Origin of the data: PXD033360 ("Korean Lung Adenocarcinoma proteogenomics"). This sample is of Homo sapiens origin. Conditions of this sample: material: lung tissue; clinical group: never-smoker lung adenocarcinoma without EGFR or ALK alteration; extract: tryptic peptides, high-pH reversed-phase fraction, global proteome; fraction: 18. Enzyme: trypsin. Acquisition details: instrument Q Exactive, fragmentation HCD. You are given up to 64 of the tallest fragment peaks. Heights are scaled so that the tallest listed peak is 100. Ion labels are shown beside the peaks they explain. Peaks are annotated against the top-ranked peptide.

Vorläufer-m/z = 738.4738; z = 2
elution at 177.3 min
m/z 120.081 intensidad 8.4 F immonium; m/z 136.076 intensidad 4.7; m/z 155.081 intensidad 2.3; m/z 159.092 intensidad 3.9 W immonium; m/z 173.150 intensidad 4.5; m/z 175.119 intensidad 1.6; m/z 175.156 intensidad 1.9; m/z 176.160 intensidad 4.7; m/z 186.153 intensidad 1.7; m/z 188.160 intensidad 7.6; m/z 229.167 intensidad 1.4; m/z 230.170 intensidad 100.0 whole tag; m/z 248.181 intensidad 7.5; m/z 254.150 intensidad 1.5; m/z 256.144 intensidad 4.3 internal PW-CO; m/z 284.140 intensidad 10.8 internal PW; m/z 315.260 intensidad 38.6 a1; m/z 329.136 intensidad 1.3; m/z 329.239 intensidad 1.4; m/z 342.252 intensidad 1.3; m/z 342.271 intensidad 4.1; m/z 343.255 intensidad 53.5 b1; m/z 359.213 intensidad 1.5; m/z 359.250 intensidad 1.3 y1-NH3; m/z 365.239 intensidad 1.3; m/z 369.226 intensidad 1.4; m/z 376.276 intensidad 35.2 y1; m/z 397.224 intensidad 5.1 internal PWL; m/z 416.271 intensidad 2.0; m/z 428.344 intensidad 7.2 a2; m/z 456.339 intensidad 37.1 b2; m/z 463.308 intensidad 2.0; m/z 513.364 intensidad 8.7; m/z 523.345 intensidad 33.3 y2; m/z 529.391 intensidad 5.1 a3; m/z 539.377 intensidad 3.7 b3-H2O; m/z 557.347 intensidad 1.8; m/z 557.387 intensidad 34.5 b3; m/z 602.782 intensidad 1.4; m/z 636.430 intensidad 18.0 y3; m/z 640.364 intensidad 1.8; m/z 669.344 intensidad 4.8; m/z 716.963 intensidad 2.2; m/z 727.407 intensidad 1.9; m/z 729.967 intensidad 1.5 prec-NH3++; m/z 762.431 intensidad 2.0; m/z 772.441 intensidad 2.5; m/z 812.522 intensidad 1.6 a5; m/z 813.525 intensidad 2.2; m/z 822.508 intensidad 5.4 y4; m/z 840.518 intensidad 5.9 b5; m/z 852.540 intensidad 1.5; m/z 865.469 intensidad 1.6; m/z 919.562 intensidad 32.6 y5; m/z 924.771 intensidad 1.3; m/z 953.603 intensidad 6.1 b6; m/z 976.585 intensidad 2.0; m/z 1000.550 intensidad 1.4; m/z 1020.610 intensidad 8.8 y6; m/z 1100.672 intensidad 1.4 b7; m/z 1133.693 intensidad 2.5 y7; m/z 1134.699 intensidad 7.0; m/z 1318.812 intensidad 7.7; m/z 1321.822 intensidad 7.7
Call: [+229.1629]-ILTPWLFK[+229.1629] (99%)
Molecular formula: C69[13C]8H120N12[15N]2O14
Precursor error: +0.9 ppm
Bonds covered: 7 of 7
Protein's organism: Homo sapiens
Precursor neutral mass: 1474.933 Da